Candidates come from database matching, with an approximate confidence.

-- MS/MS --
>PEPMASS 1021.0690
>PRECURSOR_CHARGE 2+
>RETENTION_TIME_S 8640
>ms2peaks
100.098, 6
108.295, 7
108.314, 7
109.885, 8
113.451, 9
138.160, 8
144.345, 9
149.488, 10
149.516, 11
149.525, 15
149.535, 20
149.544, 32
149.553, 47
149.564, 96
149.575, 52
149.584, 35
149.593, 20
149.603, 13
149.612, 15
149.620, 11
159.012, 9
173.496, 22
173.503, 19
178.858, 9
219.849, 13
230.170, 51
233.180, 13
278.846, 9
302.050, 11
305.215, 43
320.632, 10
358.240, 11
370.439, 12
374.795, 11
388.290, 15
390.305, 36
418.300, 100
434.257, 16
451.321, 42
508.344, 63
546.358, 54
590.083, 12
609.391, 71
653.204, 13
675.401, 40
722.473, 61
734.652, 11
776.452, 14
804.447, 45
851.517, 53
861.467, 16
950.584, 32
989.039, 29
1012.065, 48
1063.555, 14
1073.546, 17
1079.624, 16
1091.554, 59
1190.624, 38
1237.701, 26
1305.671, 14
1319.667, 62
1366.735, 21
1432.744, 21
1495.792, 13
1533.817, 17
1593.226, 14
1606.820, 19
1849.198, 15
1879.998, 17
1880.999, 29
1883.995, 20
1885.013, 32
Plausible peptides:
* (+304.21)-IQEEGTEVELTGK(+304.21) [0.99]
Matched intensity: 54%
Cleavages seen: 12 of 12
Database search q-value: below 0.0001
Organism: Bos taurus
Observed mass: 2040.123 Da
Ion assignments: tag ion (305.215), a1+ (390.305), b1+ (418.300), y1+ (451.321), y2+ (508.344), b2+ (546.358), y3+ (609.391), b3+ (675.401), y4+ (722.473), a4+ (776.452), b4+ (804.447), y5+ (851.517), b5+ (861.467), y6+ (950.584), precursor-H2O++ (1012.065), a7+ (1063.555), b7-H2O+ (1073.546), y7+ (1079.624), b7+ (1091.554), b8+ (1190.624), y9+ (1237.701), b9+ (1319.667), y10+ (1366.735), b10+ (1432.744), y11+ (1495.792), y12-NH3+ (1606.820)

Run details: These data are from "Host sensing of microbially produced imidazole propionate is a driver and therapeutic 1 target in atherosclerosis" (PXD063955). Organism: Mus musculus. The proteins were cleaved with trypsin. MS/MS on Orbitrap Fusion, fragmentation by HCD.